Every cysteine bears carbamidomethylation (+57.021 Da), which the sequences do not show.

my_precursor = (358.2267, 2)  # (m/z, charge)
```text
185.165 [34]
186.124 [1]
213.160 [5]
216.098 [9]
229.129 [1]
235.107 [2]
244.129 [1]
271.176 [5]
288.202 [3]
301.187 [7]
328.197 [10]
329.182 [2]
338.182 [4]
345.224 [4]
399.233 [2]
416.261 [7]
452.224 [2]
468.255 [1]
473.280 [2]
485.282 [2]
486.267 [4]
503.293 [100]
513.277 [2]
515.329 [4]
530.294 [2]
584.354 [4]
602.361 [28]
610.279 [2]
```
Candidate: LVSVAAR
Match confidence: weak
Lower-ranked matches: IVSVAAR (weak)
Peak annotations, assuming the first:
y5: 503.293
a2: 185.165
y6: 602.361
y4: 416.261
b2: 213.160
y5-NH3: 486.267
y6-H2O: 584.354
y4-NH3: 399.233
SVAA internal: 329.182
y5-H2O: 485.282
y2-NH3: 229.129

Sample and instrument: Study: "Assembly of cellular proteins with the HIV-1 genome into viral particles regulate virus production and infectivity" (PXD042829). The material is from Homo sapiens. Digest: trypsin. Data were collected on Q Exactive. Fragment m/z values are singly charged equivalents where a charge could be assigned, and as recorded otherwise.